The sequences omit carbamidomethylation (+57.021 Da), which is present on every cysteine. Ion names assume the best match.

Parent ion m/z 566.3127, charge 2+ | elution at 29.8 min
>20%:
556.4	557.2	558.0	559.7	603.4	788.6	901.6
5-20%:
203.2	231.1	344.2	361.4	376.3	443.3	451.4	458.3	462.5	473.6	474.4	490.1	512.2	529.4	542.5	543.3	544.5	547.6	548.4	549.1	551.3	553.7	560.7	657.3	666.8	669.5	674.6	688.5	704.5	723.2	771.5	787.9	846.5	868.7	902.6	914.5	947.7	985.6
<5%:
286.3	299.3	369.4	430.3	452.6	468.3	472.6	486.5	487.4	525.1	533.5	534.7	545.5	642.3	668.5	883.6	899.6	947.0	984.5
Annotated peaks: 376.3 = y4, 490.1 = y5, 603.4 = y6, 788.6 = y8, 901.6 = y9, 451.4 = y9++, 231.1 = b2, 344.2 = b3, 458.3 = b4, 529.4 = b5, 642.3 = b6, 914.5 = b9, 985.6 = b10, 657.3 = y7-NH3, 771.5 = y8-NH3, 883.6 = y9-H2O, 512.2 = b5-NH3, 203.2 = a2, 430.3 = a4, 557.2 = prec-H2O++, 902.6 = y9 M+1
Candidate peptides:
1. MVINALNSAAK (99%)
Elemental formula: C48H86N14O15S | Error: -0.8 ppm | Explained intensity: 46% | Backbone bonds with an ion: 8 of 10 | Observed mass: 1130.611 Da | Order taken from the database: M1-V2, S8-A9

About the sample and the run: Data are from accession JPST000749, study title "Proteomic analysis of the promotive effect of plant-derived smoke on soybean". Sample conditions: organism: Glycine max (soybean). The protein sample was treated with trypsin for digestion. The measurements were made on LTQ Orbitrap. MS2 resolution: low (0.5 m/z tolerance).